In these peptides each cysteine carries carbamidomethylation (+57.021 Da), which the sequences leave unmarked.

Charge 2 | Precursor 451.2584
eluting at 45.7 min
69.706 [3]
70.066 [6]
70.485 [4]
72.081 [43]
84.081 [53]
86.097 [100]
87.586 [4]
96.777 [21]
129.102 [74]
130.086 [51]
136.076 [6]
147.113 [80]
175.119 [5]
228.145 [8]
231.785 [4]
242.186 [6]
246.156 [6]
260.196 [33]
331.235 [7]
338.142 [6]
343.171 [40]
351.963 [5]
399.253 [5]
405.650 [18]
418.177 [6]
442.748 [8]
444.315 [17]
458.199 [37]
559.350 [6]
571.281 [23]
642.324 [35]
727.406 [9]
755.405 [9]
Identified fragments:
Imm-K-NH3 84.081
Imm-L/I 86.097
y1-H2O 129.102
y1-NH3 130.086
y1 147.113
y2-H2O 242.186
y2 260.196
y3 331.235
prec-NH3 2+ 442.748
b5 571.281
b6 642.324
a7 727.406
b7 755.405
Peptide: KQAENALK (confidence 0.90)
PTMs: none; Elemental formula: C38H68N12O13; Calculated mass: 900.5029 Da; Precursor mass error: -0.7 ppm; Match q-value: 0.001; Protein: SPbeta prophage-derived uncharacterized protein YosB (yosB, O31887); Protein's organism: Bacillus subtilis

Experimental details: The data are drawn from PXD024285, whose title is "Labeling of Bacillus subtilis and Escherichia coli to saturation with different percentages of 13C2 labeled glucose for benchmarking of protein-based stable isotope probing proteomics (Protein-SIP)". The study's record names Escherichia coli and Bacillus subtilis subsp. subtilis 6051-HGW. Sample details: strain: K12; material: cells; medium: M9 minimal medium with glucose; treatment: glucose-2-13C labeling; dose: 0% 13C2 glucose (natural abundance). Proteins were digested with trypsin. Precursors were fragmented using HCD; instrument: Q Exactive Plus.